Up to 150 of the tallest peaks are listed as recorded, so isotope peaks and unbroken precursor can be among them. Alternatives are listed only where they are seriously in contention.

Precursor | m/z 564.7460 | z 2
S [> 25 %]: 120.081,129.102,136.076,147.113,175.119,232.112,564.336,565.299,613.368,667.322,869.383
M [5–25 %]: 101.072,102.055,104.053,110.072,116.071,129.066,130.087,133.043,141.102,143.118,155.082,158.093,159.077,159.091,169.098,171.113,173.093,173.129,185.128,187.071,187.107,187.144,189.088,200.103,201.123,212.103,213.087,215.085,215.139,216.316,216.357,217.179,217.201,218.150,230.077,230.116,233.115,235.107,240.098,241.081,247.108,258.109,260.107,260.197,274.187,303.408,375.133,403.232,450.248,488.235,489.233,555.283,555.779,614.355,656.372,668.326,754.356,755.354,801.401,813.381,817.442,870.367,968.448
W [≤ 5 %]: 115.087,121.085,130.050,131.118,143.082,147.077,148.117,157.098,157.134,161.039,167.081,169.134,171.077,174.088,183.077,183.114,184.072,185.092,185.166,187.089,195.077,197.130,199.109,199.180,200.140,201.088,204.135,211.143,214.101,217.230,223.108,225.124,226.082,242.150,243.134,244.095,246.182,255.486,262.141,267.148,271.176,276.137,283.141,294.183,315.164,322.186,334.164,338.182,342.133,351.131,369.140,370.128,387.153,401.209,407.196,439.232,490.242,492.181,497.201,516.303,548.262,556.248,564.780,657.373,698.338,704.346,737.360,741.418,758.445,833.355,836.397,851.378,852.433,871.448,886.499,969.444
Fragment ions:
175.12,y1 +R
338.18,y2 +Y
439.23,y3 +T
667.32,y5 +PM
334.16,y5++
754.36,y6 +S
869.38,y7 +D
968.45,y8 +V
260.11,b2 +C(cam)V
375.13,b3 +D
158.09,y1-NH3
851.38,y7-H2O
133.04,a1
232.11,a2
104.05,Imm-M
136.08,Imm-Y
233.12,a2 isotope
668.33,y5 isotope
755.35,y6 isotope
969.44,y8 isotope
Candidate sequences:
  C(cam)VDSPMTYR (confidence 99%)
Modified residues: carbamidomethylation on C1; Formula: C46H73N13O16S2; Precursor error: +3.1 ppm; Explained intensity: 29%; Protein match: Chymotrypsin-like elastase family member 1 (Cela1, Q91X79); Organism: Mus musculus; Measured neutral mass: 1127.477 Da; Peptide ends: one end was not made by the enzyme; Residues the ladder does not order: P5-M6

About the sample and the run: Species in the dataset: Homo sapiens and Mus musculus. Proteins were proteolysed with trypsin. MS/MS fragmentation: HCD.